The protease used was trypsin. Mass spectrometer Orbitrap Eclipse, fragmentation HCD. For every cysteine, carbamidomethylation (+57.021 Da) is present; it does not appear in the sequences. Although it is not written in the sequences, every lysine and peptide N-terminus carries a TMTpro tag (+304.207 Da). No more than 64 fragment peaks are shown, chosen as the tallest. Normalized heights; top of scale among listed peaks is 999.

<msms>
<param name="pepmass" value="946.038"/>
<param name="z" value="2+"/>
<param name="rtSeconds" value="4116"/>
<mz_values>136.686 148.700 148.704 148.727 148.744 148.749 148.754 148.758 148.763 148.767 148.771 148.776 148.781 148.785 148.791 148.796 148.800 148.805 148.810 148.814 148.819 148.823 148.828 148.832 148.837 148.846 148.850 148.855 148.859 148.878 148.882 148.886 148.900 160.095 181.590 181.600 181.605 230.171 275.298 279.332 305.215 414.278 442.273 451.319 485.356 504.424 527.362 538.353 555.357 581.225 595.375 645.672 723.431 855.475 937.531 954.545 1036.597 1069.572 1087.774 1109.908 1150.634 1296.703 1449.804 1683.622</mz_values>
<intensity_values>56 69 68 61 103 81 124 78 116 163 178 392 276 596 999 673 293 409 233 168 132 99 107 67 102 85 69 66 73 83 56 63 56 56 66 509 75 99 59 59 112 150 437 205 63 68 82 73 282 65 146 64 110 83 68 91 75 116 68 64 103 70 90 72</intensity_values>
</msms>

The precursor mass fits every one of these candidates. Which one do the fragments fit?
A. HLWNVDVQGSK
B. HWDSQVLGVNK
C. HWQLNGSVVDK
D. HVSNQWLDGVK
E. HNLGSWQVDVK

Option A.

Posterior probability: 0.99
Explained peaks: 305.215 [cleaved tag]; 414.278 [a1]; 442.273 [b1]; 451.319 [y1]; 527.362 [a2]; 538.353 [y2]; 555.357 [b2]; 595.375 [y3]; 723.431 [y4]; 855.475 [b4]; 937.531 [y6]; 954.545 [b5]; 1036.597 [y7]; 1069.572 [b6]; 1150.634 [y8]; 1296.703 [b8]; 1449.804 [y10]